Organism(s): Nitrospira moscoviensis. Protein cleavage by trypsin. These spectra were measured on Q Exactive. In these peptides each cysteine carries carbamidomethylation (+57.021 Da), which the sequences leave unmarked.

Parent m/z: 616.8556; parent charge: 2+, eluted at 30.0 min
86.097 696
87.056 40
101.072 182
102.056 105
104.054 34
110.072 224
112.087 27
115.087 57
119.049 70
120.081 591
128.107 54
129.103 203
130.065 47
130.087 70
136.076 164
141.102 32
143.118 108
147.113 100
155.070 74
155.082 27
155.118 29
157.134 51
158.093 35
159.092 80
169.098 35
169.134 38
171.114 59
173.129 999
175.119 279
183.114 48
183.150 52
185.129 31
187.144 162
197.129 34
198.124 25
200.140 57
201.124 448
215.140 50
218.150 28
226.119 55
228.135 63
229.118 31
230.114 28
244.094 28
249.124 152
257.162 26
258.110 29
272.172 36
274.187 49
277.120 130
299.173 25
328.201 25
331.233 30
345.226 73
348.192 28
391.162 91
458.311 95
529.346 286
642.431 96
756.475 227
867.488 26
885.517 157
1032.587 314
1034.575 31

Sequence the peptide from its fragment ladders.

Precursor at m/z 616.8556 and 2+, hence neutral mass 1231.697 Da.

From a start of water plus a proton (19.018), the y ions read from the C-terminal end:
y1 175.119: +156.101 = R
y2 274.187: +99.068 = V
y3 345.226: +71.039 = A
y4 458.311: +113.085 = L/I
y5 529.346: +71.035 = A
y6 642.431: +113.085 = L/I
y7 756.475: +114.044 = N
y8 885.517: +129.042 = E
y9 1032.587: +147.070 = F
Delta mass, final y ion to intact peptide (MH+): 200.12 = a gap consistent with L/I + S, or T + V

b ions, from the N-terminus, starting at a proton (1.007):
b2 201.124: +200.117 = a gap consistent with L/I + S, or T + V
b3 348.192: +147.068 = F

Combined: <200.117>FENLALAVR. These steps give only the mass of each gap. L stands for leucine or isoleucine, which have the same mass.

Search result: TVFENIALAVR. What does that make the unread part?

- TV: calculated 200.116, observed 200.117
Its calculated mass is 1231.692 Da, and the precursor gives 1231.697.

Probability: 99%
Ions assigned:
  175.119 y1
  274.187 y2
  345.226 y3
  458.311 y4
  529.346 y5
  642.431 y6
  756.475 y7
  885.517 y8
  1032.587 y9
  201.124 b2
  348.192 b3
  158.093 y1-NH3
  257.162 y2-NH3
  328.201 y3-NH3
  183.114 b2-H2O
  173.129 a2
  143.118 int AV-CO
  157.134 int IA-CO
  171.114 int AV
  185.129 int IA
  200.140 int NI-CO
  228.135 int NI
  244.094 int EN
  249.124 int FE-CO
  277.120 int FE
  299.173 int NIA
  391.162 int FEN
  86.097 imm L/I
  87.056 imm N
  102.056 imm E
  112.087 imm R-NH3
  120.081 imm F